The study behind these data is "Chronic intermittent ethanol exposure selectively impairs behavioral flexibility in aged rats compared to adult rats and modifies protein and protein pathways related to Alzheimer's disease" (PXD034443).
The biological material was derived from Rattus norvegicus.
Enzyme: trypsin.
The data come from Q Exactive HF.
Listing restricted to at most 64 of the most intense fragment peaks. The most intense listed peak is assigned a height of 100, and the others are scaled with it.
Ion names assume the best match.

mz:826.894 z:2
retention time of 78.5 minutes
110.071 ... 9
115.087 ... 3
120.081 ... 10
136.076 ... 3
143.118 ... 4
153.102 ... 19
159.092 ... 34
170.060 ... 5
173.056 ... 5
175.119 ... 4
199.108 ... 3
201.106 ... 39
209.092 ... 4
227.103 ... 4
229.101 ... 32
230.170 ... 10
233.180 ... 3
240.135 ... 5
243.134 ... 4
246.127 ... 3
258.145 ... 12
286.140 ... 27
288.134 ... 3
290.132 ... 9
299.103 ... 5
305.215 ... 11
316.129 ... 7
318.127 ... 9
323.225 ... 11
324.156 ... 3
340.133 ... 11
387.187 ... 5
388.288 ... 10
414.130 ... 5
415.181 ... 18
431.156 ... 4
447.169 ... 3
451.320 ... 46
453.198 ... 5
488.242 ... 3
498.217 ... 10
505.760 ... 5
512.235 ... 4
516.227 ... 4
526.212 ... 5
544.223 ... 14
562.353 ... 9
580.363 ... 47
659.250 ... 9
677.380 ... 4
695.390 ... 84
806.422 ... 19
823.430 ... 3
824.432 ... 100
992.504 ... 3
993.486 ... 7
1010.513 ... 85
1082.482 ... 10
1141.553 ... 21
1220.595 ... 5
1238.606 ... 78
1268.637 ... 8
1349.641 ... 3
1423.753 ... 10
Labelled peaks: {"159.09": "Imm-W", "173.06": "b2", "199.11": "internal EP-CO", "201.11": "internal PM-CO", "209.09": "internal EP-H2O", "227.10": "internal EP", "229.10": "internal PM", "243.13": "internal IE", "258.15": "a3", "286.14": "b3", "288.13": "internal WE-CO", "290.13": "internal MW-CO", "305.22": "whole tag", "316.13": "internal WE", "318.13": "internal MW", "387.19": "a4", "415.18": "b4", "431.16": "internal WED", "447.17": "internal MWE", "451.32": "y1", "505.76": "y5++", "512.24": "b5", "544.22": "internal EPMW", "562.35": "y2-H2O", "580.36": "y2", "659.25": "internal PMWED", "677.38": "y3-H2O", "695.39": "y3", "806.42": "y4-H2O", "824.43": "y4", "992.50": "y5-H2O", "993.49": "y5-NH3", "1010.51": "y5", "1141.55": "y6", "1220.60": "y7-H2O", "1238.61": "y7", "1349.64": "y8-H2O"}
First choice: DGIEPMWEDEK[TMTpro] [99%]
Modifications: a TMTpro tag on K11; Stretches of unproven order: D1-G2